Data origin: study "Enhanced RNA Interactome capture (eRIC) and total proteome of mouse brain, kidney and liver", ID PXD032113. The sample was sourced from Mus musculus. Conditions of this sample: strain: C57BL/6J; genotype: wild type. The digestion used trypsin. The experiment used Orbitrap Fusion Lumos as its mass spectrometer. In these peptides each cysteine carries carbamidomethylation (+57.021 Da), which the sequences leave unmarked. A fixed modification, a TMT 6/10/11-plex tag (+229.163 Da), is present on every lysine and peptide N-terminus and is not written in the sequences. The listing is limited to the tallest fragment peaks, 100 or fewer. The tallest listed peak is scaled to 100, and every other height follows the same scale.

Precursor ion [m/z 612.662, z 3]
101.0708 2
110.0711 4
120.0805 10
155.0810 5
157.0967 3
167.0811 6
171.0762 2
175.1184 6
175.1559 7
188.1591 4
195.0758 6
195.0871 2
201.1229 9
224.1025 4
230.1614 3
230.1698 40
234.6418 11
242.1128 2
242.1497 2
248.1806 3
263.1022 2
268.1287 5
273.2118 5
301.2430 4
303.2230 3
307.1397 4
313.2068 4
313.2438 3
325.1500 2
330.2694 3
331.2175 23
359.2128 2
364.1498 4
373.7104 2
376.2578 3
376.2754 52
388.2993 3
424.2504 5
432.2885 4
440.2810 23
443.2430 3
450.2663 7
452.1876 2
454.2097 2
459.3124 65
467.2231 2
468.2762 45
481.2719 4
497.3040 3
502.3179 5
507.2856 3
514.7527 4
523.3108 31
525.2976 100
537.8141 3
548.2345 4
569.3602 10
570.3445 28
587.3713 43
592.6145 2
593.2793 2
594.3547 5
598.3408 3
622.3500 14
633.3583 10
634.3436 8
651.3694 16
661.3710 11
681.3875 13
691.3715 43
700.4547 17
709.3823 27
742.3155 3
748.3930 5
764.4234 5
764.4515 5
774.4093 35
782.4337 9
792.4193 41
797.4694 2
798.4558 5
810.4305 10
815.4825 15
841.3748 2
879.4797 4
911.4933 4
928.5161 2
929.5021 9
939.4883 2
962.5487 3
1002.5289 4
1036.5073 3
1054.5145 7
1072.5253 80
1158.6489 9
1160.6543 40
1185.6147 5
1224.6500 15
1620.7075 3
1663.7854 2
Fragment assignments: 376.28 is y1, 523.31 is y2, 651.37 is y3, 764.45 is y4, 879.48 is y5, 331.22 is b1, 468.28 is b2, 234.64 is b2²⁺, 525.30 is b3, 622.35 is b4, 709.38 is b5, 810.43 is b6, 1072.53 is b8, 1185.61 is b9, 459.31 is y2-CH4SO, 587.37 is y3-CH4SO, 633.36 is y3-H2O, 634.34 is y3-NH3, 700.45 is y4-CH4SO, 815.48 is y5-CH4SO, 962.55 is y6-CH4SO, 450.27 is b2-H2O, 507.29 is b3-H2O, 691.37 is b5-H2O, 792.42 is b6-H2O, 939.49 is b7-H2O, 1054.51 is b8-H2O, 303.22 is a1, 440.28 is a2, 497.30 is a3, 594.35 is a4, 681.39 is a5, 782.43 is a6, 155.08 is internal-GP, 195.09 is internal-HG, 224.10 is internal-GPS-H2O, 242.11 is internal-GPS, 242.15 is internal-LQ, 263.10 is internal-FD, 364.15 is internal-TFD, 548.23 is internal-PSTFD, 101.07 is immonium Q, 110.07 is immonium H, 120.08 is immonium F, 230.17 is cleaved tag
Likeliest peptide: THGPSTFDLQM(+15.99)K
Confidence: confident, 99%
Also possible: none found
Mods: oxidation on M11 | Chemical formula: C75[13C]8H132N18[15N]2O24S | Monoisotopic mass: 1834.9653 Da | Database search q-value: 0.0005 | Source protein: Zinc finger CCCH type containing 7B (Zc3h7b, F8VPP8) | Protein positions: 684-695 | Observed mass: 1834.964 Da